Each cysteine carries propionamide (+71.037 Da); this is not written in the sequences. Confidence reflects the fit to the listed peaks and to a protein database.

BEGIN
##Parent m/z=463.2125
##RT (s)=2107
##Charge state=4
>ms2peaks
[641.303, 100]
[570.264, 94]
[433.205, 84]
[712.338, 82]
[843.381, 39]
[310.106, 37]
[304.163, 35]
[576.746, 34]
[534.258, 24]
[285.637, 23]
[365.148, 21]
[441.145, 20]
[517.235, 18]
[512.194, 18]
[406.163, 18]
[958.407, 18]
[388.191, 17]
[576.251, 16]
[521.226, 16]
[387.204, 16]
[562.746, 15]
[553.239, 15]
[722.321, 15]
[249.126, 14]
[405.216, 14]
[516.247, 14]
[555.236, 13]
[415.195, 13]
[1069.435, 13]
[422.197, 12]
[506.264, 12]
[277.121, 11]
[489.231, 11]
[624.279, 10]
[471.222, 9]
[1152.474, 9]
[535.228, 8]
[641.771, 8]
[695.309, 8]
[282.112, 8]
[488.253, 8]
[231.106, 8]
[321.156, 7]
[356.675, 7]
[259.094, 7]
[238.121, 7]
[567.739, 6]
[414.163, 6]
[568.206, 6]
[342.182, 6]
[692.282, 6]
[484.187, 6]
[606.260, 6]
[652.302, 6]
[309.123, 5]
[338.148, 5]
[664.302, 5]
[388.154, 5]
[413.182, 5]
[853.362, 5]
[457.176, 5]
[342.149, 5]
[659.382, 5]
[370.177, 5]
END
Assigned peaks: 304.163 y2, 433.205 y3, 570.264 y4, 285.637 y4²⁺, 641.303 y5, 321.156 y5²⁺, 712.338 y6, 356.675 y6²⁺, 238.121 y6³⁺, 843.381 y7, 422.197 y7²⁺, 958.407 y8, 521.226 y9²⁺, 405.216 b3, 534.258 b4, 415.195 y3-H2O, 553.239 y4-NH3, 277.121 y4-NH3²⁺, 624.279 y5-NH3, 695.309 y6-NH3, 1152.474 y10-NH3, 576.251 y10-H2O²⁺, 576.746 y10-NH3²⁺, 387.204 b3-H2O, 388.191 b3-NH3, 516.247 b4-H2O, 517.235 b4-NH3, 664.302 b5-NH3, 506.264 a4, 259.094 EE internal, 338.148 AHE internal, 388.154 FEE-H2O internal, 406.163 FEE internal
ID: KFEEFQT[-18.0106]DMAAHEER 85%; KFEEFQTD[-18.0106]MAAHEER 5%
PTMs: dehydration on T7; Chemical formula: C80H116N22O27S; Intensity explained: 72%; Protein match: Spectrin alpha chain, non-erythrocytic 1 (SPTAN1, Q13813); Location: 190-204; Protein's organism: Homo sapiens; Precursor neutral mass: 1848.821 Da; Stretches of unproven order: K1-E3, F5-Q6, E14-R15

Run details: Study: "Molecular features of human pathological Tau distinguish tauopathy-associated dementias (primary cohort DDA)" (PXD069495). Biological source: Homo sapiens. Experimental condition: material: cerebral cortex; clinical group: Alzheimer disease; extract: sarkosyl-insoluble fraction. The digest was prepared with trypsin. The instrument used was timsTOF Pro.